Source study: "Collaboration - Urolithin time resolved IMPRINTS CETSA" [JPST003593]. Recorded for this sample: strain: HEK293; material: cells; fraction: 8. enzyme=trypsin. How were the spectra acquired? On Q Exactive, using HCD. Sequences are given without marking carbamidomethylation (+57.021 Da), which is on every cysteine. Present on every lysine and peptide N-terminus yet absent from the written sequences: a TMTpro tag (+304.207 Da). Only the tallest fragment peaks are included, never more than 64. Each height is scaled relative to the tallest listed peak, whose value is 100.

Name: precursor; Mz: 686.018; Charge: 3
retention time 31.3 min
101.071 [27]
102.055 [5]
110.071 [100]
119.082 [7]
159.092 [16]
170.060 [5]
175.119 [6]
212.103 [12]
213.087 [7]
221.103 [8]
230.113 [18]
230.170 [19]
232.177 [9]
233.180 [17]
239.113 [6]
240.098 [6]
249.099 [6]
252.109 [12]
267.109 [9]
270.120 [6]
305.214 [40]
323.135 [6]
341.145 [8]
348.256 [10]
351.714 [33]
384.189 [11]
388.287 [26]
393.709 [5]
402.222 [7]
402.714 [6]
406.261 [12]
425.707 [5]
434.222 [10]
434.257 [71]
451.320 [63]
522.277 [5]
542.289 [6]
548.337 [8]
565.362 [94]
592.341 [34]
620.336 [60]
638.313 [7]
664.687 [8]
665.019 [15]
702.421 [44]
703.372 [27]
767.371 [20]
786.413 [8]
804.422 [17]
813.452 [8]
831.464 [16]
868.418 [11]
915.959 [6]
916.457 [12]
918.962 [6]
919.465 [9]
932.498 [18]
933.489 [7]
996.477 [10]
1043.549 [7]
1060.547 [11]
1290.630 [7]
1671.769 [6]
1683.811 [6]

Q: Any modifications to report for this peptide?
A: Yes. To report: oxidation on M3.

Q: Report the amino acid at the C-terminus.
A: Residue: lysine (K).

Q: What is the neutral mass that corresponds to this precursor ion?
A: A neutral mass of 2055.032 Da follows from (m/z − 1.00728) × 3.

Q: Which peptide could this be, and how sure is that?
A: EWM(ox)TQQTEHNK (confidence 0.99)

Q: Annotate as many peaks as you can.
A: 110.07 [imm H]; 565.36 [y2]; 434.26 [b1]; 451.32 [y1]; 620.34 [b2]; 702.42 [y3]; 305.21 [cleaved tag]; 592.34 [a2]; 351.71 [y3++]; 101.07 [imm Q]; 703.37 [b3-CH4SO]; 767.37 [b3]; 230.11 [internal TQ]; 804.42 [b4-CH4SO]; 159.09 [imm W]; 831.46 [y4]; 665.02 [precursor-CH4SO+++ 13C]; 212.10 [internal TQ-H2O]; 406.26 [a1]; 252.11 [internal HN]; 868.42 [b4]; 996.48 [b5]; 267.11 [internal EH]; 548.34 [y2-NH3]; 813.45 [y4-H2O]; 664.69 [precursor-CH4SO+++]; 1290.63 [b8-CH4SO]; 1043.55 [y6-NH3]; 239.11 [internal EH-CO]; 249.10 [internal EH-H2O]; 102.06 [imm E]; 522.28 [y6-NH3++]

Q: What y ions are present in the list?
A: y1, y2, y3 and y4.

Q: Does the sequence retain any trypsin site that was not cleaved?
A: Missed sites: 0.

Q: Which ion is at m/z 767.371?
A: m/z 767.371 = b3; the first 3 residues (EWM), charge 1+.

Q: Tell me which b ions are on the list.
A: b1, b2, b3, b4 and b5.